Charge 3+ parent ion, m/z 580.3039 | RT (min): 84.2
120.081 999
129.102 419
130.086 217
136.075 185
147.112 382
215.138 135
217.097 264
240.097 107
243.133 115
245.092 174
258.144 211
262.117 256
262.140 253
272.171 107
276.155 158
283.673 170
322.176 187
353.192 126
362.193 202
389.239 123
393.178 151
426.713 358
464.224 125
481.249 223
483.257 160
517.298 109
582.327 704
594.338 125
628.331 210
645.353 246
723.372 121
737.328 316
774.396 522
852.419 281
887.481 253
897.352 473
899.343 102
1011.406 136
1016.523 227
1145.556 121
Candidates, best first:
1. KSHQIEELEQQIEK: 0.99
Share of listed intensity explained: 53%; Species: Homo sapiens; Neutral mass: 1737.890 Da
Peak annotations: y6 774.396 | y1-H2O 129.102 | y1 147.112 | b7^2 426.713 | b7 852.419 | y7 887.481 | y5 645.353 | y8 1016.523 | b4 481.249 | y1-NH3 130.086 | y2-H2O 258.144 | y5-NH3 628.331 | b6^2 362.193 | b8^2 483.257 | y2 276.155 | int(IE-CO) 215.138 | b3 353.192 | b4-NH3 464.224 | b5 594.338 | y3 389.239 | y9 1145.556 | b6 723.372 | int(IE) 243.133 | y4 517.298

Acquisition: The sample analysed here came from Homo sapiens. Sample details: strain: K562; treatment: none (nuclear proteome); extract: nuclear extract, FASP digest; method: label-free, SAX fractionation; fraction: SAX pH 8. The protein sample was treated with trypsin for digestion. Peptides were fragmented with HCD.